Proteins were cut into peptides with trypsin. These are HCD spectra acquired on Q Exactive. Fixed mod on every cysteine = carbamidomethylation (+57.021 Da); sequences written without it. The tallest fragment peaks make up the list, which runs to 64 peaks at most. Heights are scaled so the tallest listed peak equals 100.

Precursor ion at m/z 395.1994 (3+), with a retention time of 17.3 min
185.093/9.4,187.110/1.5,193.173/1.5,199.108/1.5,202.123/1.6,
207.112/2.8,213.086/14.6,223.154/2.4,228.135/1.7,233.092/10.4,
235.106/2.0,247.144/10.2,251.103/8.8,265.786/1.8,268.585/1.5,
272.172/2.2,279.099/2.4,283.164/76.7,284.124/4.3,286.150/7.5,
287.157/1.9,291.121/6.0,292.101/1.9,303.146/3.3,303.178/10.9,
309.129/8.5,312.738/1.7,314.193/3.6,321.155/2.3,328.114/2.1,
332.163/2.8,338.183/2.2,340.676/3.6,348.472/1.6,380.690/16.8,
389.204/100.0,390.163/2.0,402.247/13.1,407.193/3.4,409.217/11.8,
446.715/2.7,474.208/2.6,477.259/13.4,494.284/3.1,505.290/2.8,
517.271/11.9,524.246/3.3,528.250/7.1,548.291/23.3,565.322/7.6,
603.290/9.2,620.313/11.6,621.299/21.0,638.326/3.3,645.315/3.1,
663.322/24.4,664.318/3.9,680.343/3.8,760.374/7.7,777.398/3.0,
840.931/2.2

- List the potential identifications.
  {"KYDPDAYRR": "very strong"}

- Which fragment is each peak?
  185.093: int(DP-CO) | 207.112: int(AY-CO) | 213.086: int(DP) | 235.106: int(AY) | 251.103: int(YD-CO) | 279.099: int(YD) | 283.164: y(4)++ | 284.124: int(PDA) | 314.193: y(2)-NH3 | 328.114: int(DPD) | 332.163: y(5)-NH3++ | 340.676: y(5)++ | 380.690: y(6)-NH3++ | 389.204: y(6)++ | 390.163: b(3)-NH3 | 407.193: b(3) | 446.715: y(7)++ | 477.259: y(3)-NH3 | 494.284: y(3) | 528.250: y(8)++ | 548.291: y(4)-NH3 | 565.322: y(4) | 603.290: int(PDAYR) | 663.322: y(5)-NH3 | 680.343: y(5) | 760.374: y(6)-NH3 | 777.398: y(6)